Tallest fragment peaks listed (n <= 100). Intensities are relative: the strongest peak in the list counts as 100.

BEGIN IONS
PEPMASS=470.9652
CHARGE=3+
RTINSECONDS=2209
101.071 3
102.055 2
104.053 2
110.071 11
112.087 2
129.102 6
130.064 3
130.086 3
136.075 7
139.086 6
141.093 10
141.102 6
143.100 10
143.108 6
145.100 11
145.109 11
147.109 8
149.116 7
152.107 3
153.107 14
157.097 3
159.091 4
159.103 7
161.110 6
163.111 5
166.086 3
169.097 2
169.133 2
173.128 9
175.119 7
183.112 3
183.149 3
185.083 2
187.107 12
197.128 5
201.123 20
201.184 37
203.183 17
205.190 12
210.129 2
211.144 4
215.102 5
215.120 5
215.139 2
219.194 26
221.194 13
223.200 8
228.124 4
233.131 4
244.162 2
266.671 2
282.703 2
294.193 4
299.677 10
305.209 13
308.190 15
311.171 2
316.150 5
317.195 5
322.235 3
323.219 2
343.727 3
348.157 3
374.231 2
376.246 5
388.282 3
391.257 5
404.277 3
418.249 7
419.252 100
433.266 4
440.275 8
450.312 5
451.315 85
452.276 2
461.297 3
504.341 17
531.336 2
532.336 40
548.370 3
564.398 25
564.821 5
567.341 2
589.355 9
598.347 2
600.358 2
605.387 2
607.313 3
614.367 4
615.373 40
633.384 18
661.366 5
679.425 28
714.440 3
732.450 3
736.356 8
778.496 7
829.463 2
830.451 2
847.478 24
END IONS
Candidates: {"[+304.2054]-NLTVDIK[+304.2054]": "near certain"}
Modifications: an iTRAQ 8-plex tag on the N-terminus and an iTRAQ 8-plex tag on K7; Chemical formula: C49[13C]14H111N15[15N]2O18; Theoretical neutral mass: 1409.8703 Da; Mass error: +2.4 ppm; Share of listed intensity explained: 53%; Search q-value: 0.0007; Neutral mass: 1409.874 Da; Order taken from the database: none
Annotated peaks:
- y1, 451.32
- y2, 564.40
- y2++, 282.70
- y3, 679.43
- y4, 778.50
- y5++, 440.28
- b1, 419.25
- b2, 532.34
- b3, 633.38
- b4, 732.45
- b5, 847.48
- b3-H2O, 615.37
- b4-H2O, 714.44
- b5-H2O, 829.46
- b5-NH3, 830.45
- a1, 391.26
- a2, 504.34
- a3, 605.39
- internal TV-CO, 173.13
- internal TV-H2O, 183.11
- internal VD-CO, 187.11
- internal LT-H2O, 197.13
- internal TV, 201.12
- internal VD, 215.10
- internal LT, 215.14
- internal TVD, 316.15
- whole tag, 305.21

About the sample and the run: Source species: Triticum aestivum. The sample: strain: near-isogenic line pair qDSI.4B.1-8; material: flag leaf; time: 7 days after anthesis; fraction: 8. Protein cleavage by trypsin. Measurements were performed with Q Exactive HF as the instrument.